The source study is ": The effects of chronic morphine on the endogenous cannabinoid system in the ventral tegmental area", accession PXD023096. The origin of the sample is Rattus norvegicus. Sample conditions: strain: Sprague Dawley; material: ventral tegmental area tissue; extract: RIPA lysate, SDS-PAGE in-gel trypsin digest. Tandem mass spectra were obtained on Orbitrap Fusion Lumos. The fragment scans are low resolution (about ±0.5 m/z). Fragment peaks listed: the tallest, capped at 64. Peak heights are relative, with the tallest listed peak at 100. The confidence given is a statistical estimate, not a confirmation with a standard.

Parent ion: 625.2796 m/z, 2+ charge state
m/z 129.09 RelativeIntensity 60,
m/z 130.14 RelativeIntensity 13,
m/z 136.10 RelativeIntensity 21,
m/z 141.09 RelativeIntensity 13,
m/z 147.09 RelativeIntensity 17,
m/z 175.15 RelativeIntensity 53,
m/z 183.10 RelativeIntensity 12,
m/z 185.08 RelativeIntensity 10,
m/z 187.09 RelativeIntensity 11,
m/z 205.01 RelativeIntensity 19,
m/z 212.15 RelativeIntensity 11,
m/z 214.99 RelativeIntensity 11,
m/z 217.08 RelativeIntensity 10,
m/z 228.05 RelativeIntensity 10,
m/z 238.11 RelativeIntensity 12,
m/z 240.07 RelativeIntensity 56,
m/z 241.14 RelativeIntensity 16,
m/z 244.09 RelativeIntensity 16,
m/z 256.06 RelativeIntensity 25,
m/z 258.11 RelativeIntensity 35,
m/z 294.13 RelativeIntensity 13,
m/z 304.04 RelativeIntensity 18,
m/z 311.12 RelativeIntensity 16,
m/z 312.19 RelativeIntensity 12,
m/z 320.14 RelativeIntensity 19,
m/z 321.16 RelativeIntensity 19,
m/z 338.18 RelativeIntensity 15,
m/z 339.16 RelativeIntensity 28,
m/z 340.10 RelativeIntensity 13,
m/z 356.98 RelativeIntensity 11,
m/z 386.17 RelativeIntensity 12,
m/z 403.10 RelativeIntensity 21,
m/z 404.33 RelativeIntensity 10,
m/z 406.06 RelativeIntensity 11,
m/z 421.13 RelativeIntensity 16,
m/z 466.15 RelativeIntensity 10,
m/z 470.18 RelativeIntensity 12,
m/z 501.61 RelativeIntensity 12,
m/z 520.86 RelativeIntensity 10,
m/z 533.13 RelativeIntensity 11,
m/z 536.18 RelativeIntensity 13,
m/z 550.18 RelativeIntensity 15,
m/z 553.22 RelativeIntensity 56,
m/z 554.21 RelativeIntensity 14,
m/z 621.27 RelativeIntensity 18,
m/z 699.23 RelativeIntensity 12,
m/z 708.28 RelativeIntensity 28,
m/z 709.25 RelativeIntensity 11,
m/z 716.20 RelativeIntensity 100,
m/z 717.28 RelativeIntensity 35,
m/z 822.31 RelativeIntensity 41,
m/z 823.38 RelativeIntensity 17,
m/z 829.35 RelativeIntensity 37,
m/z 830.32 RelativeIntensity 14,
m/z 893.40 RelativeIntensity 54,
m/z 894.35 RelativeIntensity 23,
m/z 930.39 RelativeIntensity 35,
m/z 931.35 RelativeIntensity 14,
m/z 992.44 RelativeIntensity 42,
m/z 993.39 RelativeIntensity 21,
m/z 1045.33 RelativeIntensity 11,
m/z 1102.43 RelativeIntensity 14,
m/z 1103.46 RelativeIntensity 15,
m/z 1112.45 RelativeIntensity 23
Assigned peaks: y5 (716.20) | y4 (553.22) | y1 (175.15) | y6 (829.35) | y5 isotope (717.28) | y7 (930.39) | Y immonium (136.10) | b4-H2O (403.10) | b2 (205.01) | b3 or y2-H2O (320.14) | b4 (421.13) | y2 (338.18) | y7 isotope (931.35) | y4 isotope (554.21) | y9 (1102.43) | y6 isotope (830.32) | y4-NH3 (536.18) | y5-NH3 (699.23) | b2-H2O (187.09) | y8 (1045.33) | y3 (466.15)
ID: M(ox)GDTLYSQYR
Probability: 99%
Close rivals: -
Modified residues: oxidation on M1
Error: +0.1 ppm
Protein: Embigin (Emb, O88775)
Position in protein: 121-130
Observed mass: 1248.545 Da